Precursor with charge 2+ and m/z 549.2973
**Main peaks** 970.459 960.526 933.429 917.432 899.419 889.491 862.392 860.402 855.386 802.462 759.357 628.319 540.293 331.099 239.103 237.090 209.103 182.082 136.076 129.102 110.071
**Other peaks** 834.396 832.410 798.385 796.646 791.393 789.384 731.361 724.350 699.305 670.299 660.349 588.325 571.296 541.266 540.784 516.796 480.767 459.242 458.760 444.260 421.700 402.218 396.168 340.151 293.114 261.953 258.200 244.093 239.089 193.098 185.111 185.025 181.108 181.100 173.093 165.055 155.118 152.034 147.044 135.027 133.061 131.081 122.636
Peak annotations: 182.08 -> y1, 588.33 -> y4, 802.46 -> y6, 889.49 -> y7, 960.53 -> y8, 480.77 -> y8++, 209.10 -> b2, 402.22 -> b7++, 458.76 -> b8++, 571.30 -> y4-NH3, 181.11 -> a2, 540.29 -> p-H2O++, 540.78 -> p-NH3++, 110.07 -> immonium H, 136.08 -> immonium Y
Top hit: HASTLHRLY - 99%
Modified residues: none; Calculated mass: 1096.5778 Da; Precursor error: +2.1 ppm; Share of listed intensity explained: 37%; Bonds covered: 6 of 8; From protein: Eukaryotic translation initiation factor 3 subunit A (EIF3A, Q14152); Position in protein: 292-300; Taxon: Homo sapiens; Stretches of unproven order: T4-L5, H6-R7
Another precursor seems to contribute: RGASQAGMTGY, charge 2, m/z 549.75; its peaks: 239.10 -> y2, 340.15 -> y3, 628.32 -> b7, 759.36 -> b8, 860.40 -> b9, 917.43 -> b10

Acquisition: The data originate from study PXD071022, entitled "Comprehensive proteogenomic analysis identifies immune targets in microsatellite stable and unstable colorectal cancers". Organism: Homo sapiens. Sample details: material: primary tumor tissue (colon); clinical group: colorectal adenocarcinoma; extract: HLA class I peptides (W6/32 immunoprecipitation). Measurement was carried out with no protease digestion. MS instrument: Orbitrap Ascend.